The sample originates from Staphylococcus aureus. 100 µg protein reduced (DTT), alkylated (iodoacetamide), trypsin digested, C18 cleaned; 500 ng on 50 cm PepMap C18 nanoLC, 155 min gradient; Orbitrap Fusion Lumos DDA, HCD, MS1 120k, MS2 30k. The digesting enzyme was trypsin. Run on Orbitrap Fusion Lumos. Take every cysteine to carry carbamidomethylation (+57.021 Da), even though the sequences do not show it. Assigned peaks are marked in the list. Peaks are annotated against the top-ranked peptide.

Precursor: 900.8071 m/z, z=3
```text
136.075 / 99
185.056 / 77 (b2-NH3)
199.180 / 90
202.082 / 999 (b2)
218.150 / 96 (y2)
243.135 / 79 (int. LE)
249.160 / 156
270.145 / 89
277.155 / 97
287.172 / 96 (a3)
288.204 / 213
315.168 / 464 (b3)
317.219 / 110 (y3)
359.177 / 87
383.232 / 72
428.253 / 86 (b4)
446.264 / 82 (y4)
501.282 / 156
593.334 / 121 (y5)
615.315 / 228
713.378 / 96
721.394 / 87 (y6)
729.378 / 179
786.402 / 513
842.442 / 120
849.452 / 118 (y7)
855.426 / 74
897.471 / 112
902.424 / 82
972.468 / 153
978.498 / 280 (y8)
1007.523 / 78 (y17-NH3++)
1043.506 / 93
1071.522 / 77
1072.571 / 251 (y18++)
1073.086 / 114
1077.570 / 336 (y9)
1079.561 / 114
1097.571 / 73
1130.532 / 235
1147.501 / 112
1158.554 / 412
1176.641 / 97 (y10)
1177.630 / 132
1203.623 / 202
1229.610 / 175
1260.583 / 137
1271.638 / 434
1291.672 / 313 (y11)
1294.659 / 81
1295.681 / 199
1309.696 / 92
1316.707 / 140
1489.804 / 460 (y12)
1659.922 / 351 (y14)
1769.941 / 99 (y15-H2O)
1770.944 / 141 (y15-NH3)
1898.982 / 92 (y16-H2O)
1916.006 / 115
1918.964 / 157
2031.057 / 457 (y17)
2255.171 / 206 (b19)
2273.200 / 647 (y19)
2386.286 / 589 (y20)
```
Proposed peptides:
1) SNILELNEQGIK[Butyryl]DVVEQQFEVAK (60%)
Precursor neutral mass: 2699.399 Da